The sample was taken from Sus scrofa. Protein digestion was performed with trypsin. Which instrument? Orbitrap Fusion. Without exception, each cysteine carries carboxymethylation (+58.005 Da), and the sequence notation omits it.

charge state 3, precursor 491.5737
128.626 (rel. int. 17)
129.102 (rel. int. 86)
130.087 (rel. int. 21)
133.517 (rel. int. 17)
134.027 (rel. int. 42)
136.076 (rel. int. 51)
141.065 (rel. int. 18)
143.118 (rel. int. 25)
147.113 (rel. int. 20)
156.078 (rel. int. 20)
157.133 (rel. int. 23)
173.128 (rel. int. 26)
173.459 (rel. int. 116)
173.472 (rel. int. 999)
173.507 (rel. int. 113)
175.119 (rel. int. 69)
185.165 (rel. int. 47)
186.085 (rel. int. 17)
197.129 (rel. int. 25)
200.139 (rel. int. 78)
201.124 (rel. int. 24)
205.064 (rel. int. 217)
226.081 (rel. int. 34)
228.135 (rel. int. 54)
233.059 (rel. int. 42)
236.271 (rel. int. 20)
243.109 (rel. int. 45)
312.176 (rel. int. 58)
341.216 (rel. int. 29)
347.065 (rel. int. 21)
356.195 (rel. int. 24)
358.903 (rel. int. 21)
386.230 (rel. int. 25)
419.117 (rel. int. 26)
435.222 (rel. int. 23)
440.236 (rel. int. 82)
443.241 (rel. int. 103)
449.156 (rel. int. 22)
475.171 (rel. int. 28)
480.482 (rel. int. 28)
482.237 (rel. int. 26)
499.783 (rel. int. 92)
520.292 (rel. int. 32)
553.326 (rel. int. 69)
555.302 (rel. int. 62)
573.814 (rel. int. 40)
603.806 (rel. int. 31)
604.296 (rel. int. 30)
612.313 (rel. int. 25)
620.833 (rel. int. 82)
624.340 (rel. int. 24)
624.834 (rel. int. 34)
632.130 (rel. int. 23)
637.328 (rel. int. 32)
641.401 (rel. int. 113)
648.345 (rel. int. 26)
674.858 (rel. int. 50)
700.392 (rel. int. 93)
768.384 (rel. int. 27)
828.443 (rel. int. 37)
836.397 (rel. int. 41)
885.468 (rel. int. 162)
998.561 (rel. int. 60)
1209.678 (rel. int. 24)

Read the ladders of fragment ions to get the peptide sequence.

Given a precursor m/z of 491.5737 and a charge of 3+, the neutral mass equals 1471.699 Da.

y series, read from the C-terminus, beginning at water plus a proton (19.018):
y1 175.119: +156.101 = R
y2 312.176: +137.057 = H
y3 440.236: +128.060 = Q
y4 553.326: +113.090 = L/I
y5 700.392: +147.066 = F
y6 828.443: +128.051 = Q
y7 885.468: +57.025 = G
y8 998.561: +113.093 = L/I
Step from the last y ion to MH+: 474.15 = residues left unassigned

The steps fix <gap 474.15>LGQFLQHR, where a mass stands for residues that they leave open. Leu and Ile weigh the same, so both are written L.

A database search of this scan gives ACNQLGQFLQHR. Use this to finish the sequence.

AC(cm)NQ weighs 474.153, for the gap of 474.15.
Its calculated mass is 1471.699 Da, and the precursor gives 1471.699.

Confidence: 0.99
Annotated peaks:
| m/z | ion |
|---|---|
| 175.119 | y1 |
| 205.064 | a2 |
| 233.059 | b2 |
| 312.176 | y2 |
| 356.195 | internal NQL |
| 440.236 | y3 |
| 443.241 | y7²⁺ |
| 499.783 | y8²⁺ |
| 553.326 | y4 |
| 555.302 | y9-NH3²⁺ |
| 612.313 | y10-NH3²⁺ |
| 620.833 | y10²⁺ |
| 700.392 | y5 |
| 828.443 | y6 |
| 885.468 | y7 |
| 998.561 | y8 |